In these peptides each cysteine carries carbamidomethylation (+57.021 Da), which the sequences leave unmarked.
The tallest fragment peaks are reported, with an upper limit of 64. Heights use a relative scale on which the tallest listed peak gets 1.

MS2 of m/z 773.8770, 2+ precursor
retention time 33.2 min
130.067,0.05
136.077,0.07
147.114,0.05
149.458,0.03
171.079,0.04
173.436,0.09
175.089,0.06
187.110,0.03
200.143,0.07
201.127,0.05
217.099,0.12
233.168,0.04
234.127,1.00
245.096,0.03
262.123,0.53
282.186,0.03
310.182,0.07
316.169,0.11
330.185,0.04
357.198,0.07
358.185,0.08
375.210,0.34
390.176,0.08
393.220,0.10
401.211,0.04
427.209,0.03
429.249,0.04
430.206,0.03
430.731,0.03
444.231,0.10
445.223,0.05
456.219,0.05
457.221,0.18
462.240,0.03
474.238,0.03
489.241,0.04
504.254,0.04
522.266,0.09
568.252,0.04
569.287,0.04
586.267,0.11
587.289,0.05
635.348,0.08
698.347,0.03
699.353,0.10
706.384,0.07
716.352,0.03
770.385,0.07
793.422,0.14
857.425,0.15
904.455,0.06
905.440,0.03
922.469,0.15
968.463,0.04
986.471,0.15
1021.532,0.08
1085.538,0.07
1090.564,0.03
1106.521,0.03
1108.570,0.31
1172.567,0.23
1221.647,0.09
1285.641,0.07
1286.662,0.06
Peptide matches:
1) NFISVESALEM(ox)YK [confident]
Elemental formula: C69H107N15O23S
Precursor error: +0.6 ppm
Matched intensity: 78%
Protein match: Coenzyme A biosynthesis bifunctional protein CoaBC (coaBC, D5RBN0)
Position in protein: 252-264
Observed mass: 1545.739 Da
Order not fixed by the main ion series: N1-F2
Marked peaks:
130.067,0.05 (unknown)
136.077,0.07 (imm. Y)
147.114,0.05 (y1)
149.458,0.03 (unknown)
171.079,0.04 (unknown)
173.436,0.09 (unknown)
175.089,0.06 (unknown)
187.110,0.03 (internal SV)
200.143,0.07 (unknown)
201.127,0.05 (internal IS)
217.099,0.12 (unknown)
233.168,0.04 (unknown)
234.127,1.00 (a2)
245.096,0.03 (b2-17)
262.123,0.53 (b2)
282.186,0.03 (unknown)
310.182,0.07 (y2)
316.169,0.11 (unknown)
330.185,0.04 (unknown)
357.198,0.07 (b3-18)
358.185,0.08 (b3-17)
375.210,0.34 (b3)
390.176,0.08 (internal LEM(ox))
393.220,0.10 (y3-64)
401.211,0.04 (internal ESAL)
427.209,0.03 (unknown)
429.249,0.04 (unknown)
430.206,0.03 (unknown)
430.731,0.03 (unknown)
444.231,0.10 (b4-18)
445.223,0.05 (b4-17)
456.219,0.05 (unknown)
457.221,0.18 (y3)
462.240,0.03 (b4)
474.238,0.03 (unknown)
489.241,0.04 (unknown)
504.254,0.04 (unknown)
522.266,0.09 (y4-64)
568.252,0.04 (y4-18)
569.287,0.04 (unknown)
586.267,0.11 (y4)
587.289,0.05 (unknown)
635.348,0.08 (y5-64)
698.347,0.03 (unknown)
699.353,0.10 (y5)
706.384,0.07 (y6-64)
716.352,0.03 (unknown)
770.385,0.07 (y6)
793.422,0.14 (y7-64)
857.425,0.15 (y7)
904.455,0.06 (unknown)
905.440,0.03 (unknown)
922.469,0.15 (y8-64)
968.463,0.04 (y8-18)
986.471,0.15 (y8)
1021.532,0.08 (y9-64)
1085.538,0.07 (y9)
1090.564,0.03 (b10)
1106.521,0.03 (unknown)
1108.570,0.31 (y10-64)
1172.567,0.23 (y10)
1221.647,0.09 (unknown)
1285.641,0.07 (y11)
1286.662,0.06 (unknown)

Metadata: organism=Fusobacterium nucleatum subsp. nucleatum ATCC 23726. Proteins alkylated, acetone precipitated and trypsin digested; peptides desalted and analysed by nano LC-MS/MS on an Orbitrap Fusion with PicoView ion source. Sample conditions: strain: ATCC 23726. The enzyme used for digestion was trypsin. Fragmentation was carried out by HCD, with Orbitrap Fusion as the instrument.